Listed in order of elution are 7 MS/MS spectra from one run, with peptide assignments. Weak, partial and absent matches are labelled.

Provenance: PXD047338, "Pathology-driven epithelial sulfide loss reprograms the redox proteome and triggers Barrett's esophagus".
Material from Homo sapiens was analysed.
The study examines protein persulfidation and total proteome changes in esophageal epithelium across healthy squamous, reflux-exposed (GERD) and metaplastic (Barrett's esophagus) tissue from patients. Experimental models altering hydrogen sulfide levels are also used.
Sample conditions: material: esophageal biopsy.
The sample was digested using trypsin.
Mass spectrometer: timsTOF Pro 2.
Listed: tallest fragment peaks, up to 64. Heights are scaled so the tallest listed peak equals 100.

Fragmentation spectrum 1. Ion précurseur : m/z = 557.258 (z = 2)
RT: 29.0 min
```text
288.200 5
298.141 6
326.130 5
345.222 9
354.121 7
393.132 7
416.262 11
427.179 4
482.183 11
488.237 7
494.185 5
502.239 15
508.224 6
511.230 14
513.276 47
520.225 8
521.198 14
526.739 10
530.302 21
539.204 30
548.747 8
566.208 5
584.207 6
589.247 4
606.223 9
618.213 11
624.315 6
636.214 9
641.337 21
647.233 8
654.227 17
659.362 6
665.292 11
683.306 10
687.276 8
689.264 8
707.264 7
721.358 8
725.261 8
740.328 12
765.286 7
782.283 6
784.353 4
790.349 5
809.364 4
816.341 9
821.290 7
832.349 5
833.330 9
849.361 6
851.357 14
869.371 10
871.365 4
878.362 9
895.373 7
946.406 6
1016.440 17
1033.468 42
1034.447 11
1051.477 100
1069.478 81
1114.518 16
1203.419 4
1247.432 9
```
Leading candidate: SLETENAGLR with an aluminium ion in place of three protons (+23.958 Da) (unlocalised)
How sure: 90%
Close rivals: none found
Matched peaks:
```text
288.200 5 y2
298.141 6 none
326.130 5 none
345.222 9 y3
354.121 7 none
393.132 7 none
416.262 11 y4
427.179 4 none
482.183 11 none
488.237 7 none
494.185 5 none
502.239 15 none
508.224 6 none
511.230 14 none
513.276 47 y5-NH3
520.225 8 none
521.198 14 none
526.739 10 none
530.302 21 y5
539.204 30 none
548.747 8 prec-NH3++
566.208 5 b5-H2O
584.207 6 b5
589.247 4 none
606.223 9 none
618.213 11 none
624.315 6 none
636.214 9 none
641.337 21 none
647.233 8 none
654.227 17 none
659.362 6 none
665.292 11 y6-H2O
683.306 10 y6
687.276 8 none
689.264 8 none
707.264 7 none
721.358 8 none
725.261 8 none
740.328 12 none
765.286 7 none
782.283 6 none
784.353 4 y7
790.349 5 none
809.364 4 none
816.341 9 none
821.290 7 none
832.349 5 none
833.330 9 none
849.361 6 none
851.357 14 none
869.371 10 none
871.365 4 none
878.362 9 none
895.373 7 y8-H2O
946.406 6 none
1016.440 17 none
1033.468 42 none
1034.447 11 none
1051.477 100 none
1069.478 81 none
1114.518 16 none
1203.419 4 none
1247.432 9 none
```

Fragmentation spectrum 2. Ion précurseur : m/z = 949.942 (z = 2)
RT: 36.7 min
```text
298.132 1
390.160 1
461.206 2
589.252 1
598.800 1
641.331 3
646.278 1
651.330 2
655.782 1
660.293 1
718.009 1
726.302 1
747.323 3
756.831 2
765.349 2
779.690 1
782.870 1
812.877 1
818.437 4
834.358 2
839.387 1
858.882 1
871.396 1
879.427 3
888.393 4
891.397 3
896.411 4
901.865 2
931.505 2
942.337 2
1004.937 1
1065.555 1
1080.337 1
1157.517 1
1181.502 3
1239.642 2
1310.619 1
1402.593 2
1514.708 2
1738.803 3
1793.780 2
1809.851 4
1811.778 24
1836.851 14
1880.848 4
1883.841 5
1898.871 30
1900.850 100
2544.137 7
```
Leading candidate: LDQGNLHTSVSSAQGQDAA
How sure: 90%
Close rivals: none found
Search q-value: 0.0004
Peptide ends: one end was not made by the enzyme
Matched peaks:
```text
298.132 1 none
390.160 1 none
461.206 2 y5
589.252 1 y6
598.800 1 none
641.331 3 b6
646.278 1 none
651.330 2 none
655.782 1 none
660.293 1 y7
718.009 1 none
726.302 1 none
747.323 3 y8
756.831 2 none
765.349 2 none
779.690 1 none
782.870 1 none
812.877 1 none
818.437 4 none
834.358 2 y9
839.387 1 none
858.882 1 none
871.396 1 none
879.427 3 b8
888.393 4 none
891.397 3 none
896.411 4 b18-H2O++
901.865 2 none
931.505 2 none
942.337 2 none
1004.937 1 none
1065.555 1 none
1080.337 1 none
1157.517 1 none
1181.502 3 none
1239.642 2 none
1310.619 1 b13
1402.593 2 none
1514.708 2 none
1738.803 3 b17
1793.780 2 none
1809.851 4 b18
1811.778 24 none
1836.851 14 none
1880.848 4 none
1883.841 5 none
1898.871 30 prec
1900.850 100 none
2544.137 7 none
```

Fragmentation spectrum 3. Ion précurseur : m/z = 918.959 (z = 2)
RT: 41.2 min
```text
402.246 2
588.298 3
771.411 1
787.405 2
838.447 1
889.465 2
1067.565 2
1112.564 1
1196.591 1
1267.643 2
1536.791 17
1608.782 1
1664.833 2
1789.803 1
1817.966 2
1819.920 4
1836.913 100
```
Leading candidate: ATQPATAETQHIADQVR
How sure: 90%
Close rivals: none found
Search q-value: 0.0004
Peptide ends: one end was not made by the enzyme
Matched peaks:
```text
402.246 2 y3
588.298 3 none
771.411 1 none
787.405 2 none
838.447 1 y7
889.465 2 none
1067.565 2 y9
1112.564 1 none
1196.591 1 y10
1267.643 2 y11
1536.791 17 y14
1608.782 1 none
1664.833 2 y15
1789.803 1 none
1817.966 2 none
1819.920 4 none
1836.913 100 prec
```

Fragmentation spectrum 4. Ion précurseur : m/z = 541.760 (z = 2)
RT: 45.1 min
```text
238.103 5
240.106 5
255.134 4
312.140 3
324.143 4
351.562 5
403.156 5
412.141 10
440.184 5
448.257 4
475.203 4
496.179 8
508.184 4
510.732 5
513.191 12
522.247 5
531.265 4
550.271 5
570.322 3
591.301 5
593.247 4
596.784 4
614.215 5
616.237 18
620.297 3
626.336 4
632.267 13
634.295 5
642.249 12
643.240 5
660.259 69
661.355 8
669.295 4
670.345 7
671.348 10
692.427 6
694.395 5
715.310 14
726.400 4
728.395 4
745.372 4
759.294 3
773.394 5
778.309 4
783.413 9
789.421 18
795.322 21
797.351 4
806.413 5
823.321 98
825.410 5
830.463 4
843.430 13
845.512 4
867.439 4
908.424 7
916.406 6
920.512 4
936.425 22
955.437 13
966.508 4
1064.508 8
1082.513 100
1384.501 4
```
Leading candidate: QE(-h2o)GDTFYIK
How sure: 65%
Close rivals: QEGDT(-h2o)FYIK [5%]
Matched peaks under the best match:
```text
238.103 5 none
240.106 5 none
255.134 4 none
312.140 3 none
324.143 4 none
351.562 5 none
403.156 5 none
412.141 10 b4
440.184 5 none
448.257 4 none
475.203 4 none
496.179 8 none
508.184 4 none
510.732 5 none
513.191 12 b5
522.247 5 none
531.265 4 none
550.271 5 none
570.322 3 y4
591.301 5 none
593.247 4 none
596.784 4 none
614.215 5 none
616.237 18 none
620.297 3 none
626.336 4 none
632.267 13 a6
634.295 5 none
642.249 12 b6-H2O
643.240 5 b6-NH3
660.259 69 b6
661.355 8 none
669.295 4 none
670.345 7 none
671.348 10 none
692.427 6 none
694.395 5 none
715.310 14 none
726.400 4 none
728.395 4 none
745.372 4 none
759.294 3 none
773.394 5 none
778.309 4 none
783.413 9 none
789.421 18 none
795.322 21 a7
797.351 4 none
806.413 5 none
823.321 98 b7
825.410 5 y7-H2O
830.463 4 none
843.430 13 y7
845.512 4 none
867.439 4 none
908.424 7 none
916.406 6 none
920.512 4 none
936.425 22 b8
955.437 13 none
966.508 4 none
1064.508 8 none
1082.513 100 prec
1384.501 4 none
```

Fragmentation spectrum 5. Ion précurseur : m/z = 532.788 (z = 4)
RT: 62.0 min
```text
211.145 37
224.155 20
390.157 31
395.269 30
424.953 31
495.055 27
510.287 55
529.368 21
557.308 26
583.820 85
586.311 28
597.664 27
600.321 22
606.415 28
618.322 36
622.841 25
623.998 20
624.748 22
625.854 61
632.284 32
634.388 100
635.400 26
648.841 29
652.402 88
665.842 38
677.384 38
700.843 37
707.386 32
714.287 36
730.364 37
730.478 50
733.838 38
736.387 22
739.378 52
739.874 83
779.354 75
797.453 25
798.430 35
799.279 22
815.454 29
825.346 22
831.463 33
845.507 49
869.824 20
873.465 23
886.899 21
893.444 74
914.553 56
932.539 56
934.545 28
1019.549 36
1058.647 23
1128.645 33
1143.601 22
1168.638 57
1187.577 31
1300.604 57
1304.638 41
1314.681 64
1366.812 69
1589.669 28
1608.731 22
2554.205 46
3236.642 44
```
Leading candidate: EKPLALYM(ox)FSSN(deam)DKVIKK
How sure: 90%
Close rivals: none found
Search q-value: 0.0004
Matched peaks:
```text
211.145 37 none
224.155 20 none
390.157 31 none
395.269 30 none
424.953 31 none
495.055 27 none
510.287 55 y9++
529.368 21 none
557.308 26 none
583.820 85 y10++
586.311 28 none
597.664 27 none
600.321 22 none
606.415 28 none
618.322 36 none
622.841 25 none
623.998 20 none
624.748 22 none
625.854 61 none
632.284 32 none
634.388 100 b6-H2O
635.400 26 none
648.841 29 none
652.402 88 b6
665.842 38 none
677.384 38 none
700.843 37 none
707.386 32 none
714.287 36 none
730.364 37 y12-NH3++
730.478 50 y6
733.838 38 none
736.387 22 none
739.378 52 none
739.874 83 none
779.354 75 none
797.453 25 b7-H2O
798.430 35 b7-NH3
799.279 22 none
815.454 29 b7
825.346 22 none
831.463 33 none
845.507 49 y7
869.824 20 none
873.465 23 none
886.899 21 none
893.444 74 none
914.553 56 none
932.539 56 y8
934.545 28 none
1019.549 36 y9
1058.647 23 none
1128.645 33 none
1143.601 22 none
1168.638 57 none
1187.577 31 none
1300.604 57 none
1304.638 41 none
1314.681 64 none
1366.812 69 none
1589.669 28 none
1608.731 22 none
2554.205 46 none
3236.642 44 none
```

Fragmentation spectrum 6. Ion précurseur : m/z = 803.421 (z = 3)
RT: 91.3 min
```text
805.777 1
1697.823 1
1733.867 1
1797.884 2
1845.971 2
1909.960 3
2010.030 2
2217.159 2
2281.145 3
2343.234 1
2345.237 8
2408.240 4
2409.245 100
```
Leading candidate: unidentified

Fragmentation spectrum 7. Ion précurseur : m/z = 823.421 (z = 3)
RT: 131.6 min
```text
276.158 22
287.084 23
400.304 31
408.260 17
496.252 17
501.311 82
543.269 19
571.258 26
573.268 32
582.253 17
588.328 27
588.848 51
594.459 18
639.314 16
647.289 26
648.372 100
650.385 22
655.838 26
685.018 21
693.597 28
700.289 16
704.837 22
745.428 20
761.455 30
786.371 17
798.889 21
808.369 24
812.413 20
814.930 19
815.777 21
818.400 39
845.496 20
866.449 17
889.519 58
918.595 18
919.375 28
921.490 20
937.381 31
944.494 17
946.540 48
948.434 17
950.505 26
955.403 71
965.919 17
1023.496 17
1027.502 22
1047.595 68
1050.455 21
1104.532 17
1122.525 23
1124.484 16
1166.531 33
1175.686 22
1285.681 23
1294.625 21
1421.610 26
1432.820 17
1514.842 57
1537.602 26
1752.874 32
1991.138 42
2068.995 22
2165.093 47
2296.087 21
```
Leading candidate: GLDLN(deam)GGPDDPLQQTGQLFGGLVR
How sure: 90%
Close rivals: none found
Matched peaks:
```text
276.158 22 none
287.084 23 none
400.304 31 none
408.260 17 none
496.252 17 none
501.311 82 y5
543.269 19 none
571.258 26 b6
573.268 32 none
582.253 17 none
588.328 27 y11++
588.848 51 none
594.459 18 none
639.314 16 none
647.289 26 none
648.372 100 y6
650.385 22 none
655.838 26 none
685.018 21 none
693.597 28 none
700.289 16 none
704.837 22 none
745.428 20 none
761.455 30 y7
786.371 17 none
798.889 21 none
808.369 24 none
812.413 20 none
814.930 19 y15++
815.777 21 none
818.400 39 none
845.496 20 none
866.449 17 none
889.519 58 y8
918.595 18 none
919.375 28 none
921.490 20 none
937.381 31 b10-H2O
944.494 17 none
946.540 48 y9
948.434 17 none
950.505 26 none
955.403 71 b10
965.919 17 none
1023.496 17 none
1027.502 22 none
1047.595 68 y10
1050.455 21 none
1104.532 17 none
1122.525 23 none
1124.484 16 none
1166.531 33 none
1175.686 22 none
1285.681 23 y12-H2O
1294.625 21 none
1421.610 26 none
1432.820 17 none
1514.842 57 none
1537.602 26 none
1752.874 32 none
1991.138 42 none
2068.995 22 none
2165.093 47 y21-H2O
2296.087 21 none
```